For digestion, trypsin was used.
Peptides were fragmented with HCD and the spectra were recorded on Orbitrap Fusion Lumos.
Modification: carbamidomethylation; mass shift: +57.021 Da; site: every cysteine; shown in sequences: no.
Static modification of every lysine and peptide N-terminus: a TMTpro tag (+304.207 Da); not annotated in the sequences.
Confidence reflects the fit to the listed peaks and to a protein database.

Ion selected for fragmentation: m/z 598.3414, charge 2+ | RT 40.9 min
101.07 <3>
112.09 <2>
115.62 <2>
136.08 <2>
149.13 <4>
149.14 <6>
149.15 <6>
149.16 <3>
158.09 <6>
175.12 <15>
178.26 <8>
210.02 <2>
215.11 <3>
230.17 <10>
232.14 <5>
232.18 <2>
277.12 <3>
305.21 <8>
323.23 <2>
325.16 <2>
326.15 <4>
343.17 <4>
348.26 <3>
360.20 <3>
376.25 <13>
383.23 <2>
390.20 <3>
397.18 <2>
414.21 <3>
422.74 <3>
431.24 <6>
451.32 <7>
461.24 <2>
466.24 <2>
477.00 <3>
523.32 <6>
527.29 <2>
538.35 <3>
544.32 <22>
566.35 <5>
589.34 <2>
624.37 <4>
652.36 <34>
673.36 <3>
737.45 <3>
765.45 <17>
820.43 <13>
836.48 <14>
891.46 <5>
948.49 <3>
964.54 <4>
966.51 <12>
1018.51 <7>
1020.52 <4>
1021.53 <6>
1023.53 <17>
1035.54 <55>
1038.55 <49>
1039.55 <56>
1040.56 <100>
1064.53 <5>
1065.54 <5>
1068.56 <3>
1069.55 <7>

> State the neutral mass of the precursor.
1194.668 Da [(m/z − 1.00728) × 2].

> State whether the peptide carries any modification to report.
No.

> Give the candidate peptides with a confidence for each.
1) AFEIAQGR [99%]

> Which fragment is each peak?
175.12 [y1+], 232.14 [y2+], 360.20 [y3+], 431.24 [y4+], 544.32 [y5+], 673.36 [y6+], 820.43 [y7+], 376.25 [b1+], 523.32 [b2+], 652.36 [b3+], 765.45 [b4+], 836.48 [b5+], 964.54 [b6+], 158.09 [y1-NH3+], 215.11 [y2-NH3+], 343.17 [y3-NH3+], 414.21 [y4-NH3+], 527.29 [y5-NH3+], 348.26 [a1+], 624.37 [a3+], 737.45 [a4+], 589.34 [prec-H2O++], 390.20 [internal FEI], 461.24 [internal FEIA], 101.07 [immonium Q], 112.09 [immonium R-NH3], 305.21 [tag ion]

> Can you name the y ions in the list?
y1, y2, y3, y4, y5, y6 and y7.

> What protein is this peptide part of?
Acyl-Coenzyme A dehydrogenase family, member 12 (Acad12, D3Z7X0), residues 397 to 404.

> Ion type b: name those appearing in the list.
b1, b2, b3, b4, b5 and b6.

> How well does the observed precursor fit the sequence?
A theoretical m/z of 598.3414 puts the error at +0.1 ppm.